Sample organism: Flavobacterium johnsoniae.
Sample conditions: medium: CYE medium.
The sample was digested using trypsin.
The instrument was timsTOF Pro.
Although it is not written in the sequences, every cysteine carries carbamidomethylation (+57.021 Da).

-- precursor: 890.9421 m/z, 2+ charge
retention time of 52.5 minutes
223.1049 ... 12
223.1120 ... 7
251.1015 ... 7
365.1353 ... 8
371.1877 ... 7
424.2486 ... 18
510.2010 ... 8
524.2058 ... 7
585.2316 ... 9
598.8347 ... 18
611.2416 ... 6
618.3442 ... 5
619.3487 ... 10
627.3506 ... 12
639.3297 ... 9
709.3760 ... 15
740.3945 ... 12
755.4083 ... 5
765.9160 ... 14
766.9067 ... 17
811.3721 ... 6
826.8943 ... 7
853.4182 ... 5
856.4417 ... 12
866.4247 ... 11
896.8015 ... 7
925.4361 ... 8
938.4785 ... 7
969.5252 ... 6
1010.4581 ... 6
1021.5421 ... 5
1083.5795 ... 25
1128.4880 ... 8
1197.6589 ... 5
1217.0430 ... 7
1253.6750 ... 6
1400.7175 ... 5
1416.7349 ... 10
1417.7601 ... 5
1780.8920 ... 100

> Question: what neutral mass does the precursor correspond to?
1779.870 Da [(m/z − 1.00728) × 2].

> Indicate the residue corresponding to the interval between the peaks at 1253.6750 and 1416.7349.
The spacing comes out at 163.0599. That corresponds to tyrosine (Y), residue mass 163.0633.

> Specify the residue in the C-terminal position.
Lysine (K).

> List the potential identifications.
SYNYGLNITHSAELAK
Confidence: near certain, 99%

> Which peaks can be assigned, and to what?
y10 at 1083.5795; y11^2+ at 598.8347; y8 at 856.4417; y12^2+ at 627.3506; a2 at 223.1049; y13 at 1416.7349; b5 at 585.2316; b4-H2O at 510.2010; b8 at 925.4361; b2 at 251.1015; y9 at 969.5252; y12 at 1253.6750; y6 at 618.3442; y7 at 755.4083